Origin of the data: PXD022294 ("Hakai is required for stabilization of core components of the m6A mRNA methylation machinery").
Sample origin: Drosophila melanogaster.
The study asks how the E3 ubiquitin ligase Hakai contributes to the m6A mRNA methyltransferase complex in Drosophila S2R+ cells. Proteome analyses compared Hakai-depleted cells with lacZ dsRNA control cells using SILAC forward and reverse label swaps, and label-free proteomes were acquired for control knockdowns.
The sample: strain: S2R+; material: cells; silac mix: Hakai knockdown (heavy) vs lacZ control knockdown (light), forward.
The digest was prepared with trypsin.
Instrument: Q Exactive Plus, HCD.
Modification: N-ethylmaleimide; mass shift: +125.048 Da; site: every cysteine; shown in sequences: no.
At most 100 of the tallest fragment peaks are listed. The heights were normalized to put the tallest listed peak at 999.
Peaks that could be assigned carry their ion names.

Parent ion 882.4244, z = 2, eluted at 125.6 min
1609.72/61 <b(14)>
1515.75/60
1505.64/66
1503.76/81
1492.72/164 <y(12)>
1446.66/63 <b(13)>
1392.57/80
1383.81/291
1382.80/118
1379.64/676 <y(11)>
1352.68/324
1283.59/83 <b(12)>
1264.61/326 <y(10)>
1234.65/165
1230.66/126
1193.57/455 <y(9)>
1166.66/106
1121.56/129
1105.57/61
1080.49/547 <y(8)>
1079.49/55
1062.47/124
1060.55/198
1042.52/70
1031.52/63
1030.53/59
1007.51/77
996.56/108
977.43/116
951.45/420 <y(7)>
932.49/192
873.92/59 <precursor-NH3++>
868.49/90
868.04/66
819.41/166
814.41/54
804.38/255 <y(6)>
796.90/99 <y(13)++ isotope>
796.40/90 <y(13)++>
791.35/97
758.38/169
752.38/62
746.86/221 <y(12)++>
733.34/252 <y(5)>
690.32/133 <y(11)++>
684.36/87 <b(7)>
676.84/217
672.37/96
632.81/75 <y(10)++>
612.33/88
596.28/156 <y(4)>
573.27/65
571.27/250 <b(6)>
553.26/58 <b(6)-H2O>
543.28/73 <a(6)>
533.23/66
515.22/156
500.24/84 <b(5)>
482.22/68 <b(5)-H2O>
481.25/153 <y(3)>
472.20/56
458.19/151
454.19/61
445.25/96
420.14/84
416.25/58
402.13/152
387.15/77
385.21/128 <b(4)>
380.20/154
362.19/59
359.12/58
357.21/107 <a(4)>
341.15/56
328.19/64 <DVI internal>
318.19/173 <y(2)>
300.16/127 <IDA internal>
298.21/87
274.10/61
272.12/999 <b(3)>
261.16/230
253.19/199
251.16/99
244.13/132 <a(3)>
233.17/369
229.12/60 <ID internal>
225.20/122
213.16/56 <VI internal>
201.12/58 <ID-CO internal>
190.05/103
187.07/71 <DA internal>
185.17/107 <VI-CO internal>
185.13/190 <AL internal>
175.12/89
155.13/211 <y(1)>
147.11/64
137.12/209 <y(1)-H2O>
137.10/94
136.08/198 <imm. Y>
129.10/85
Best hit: GDVIDALEFAHDYYK[Label:13C(6)15N(2)]
Reliability: 99%
Elemental formula: C75[13C]6H114N16[15N]2O26 | Theoretical neutral mass: 1762.8294 Da | Precursor error: +2.8 ppm | Backbone bonds with an ion: 13 of 14 | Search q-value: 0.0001 | Species: Drosophila melanogaster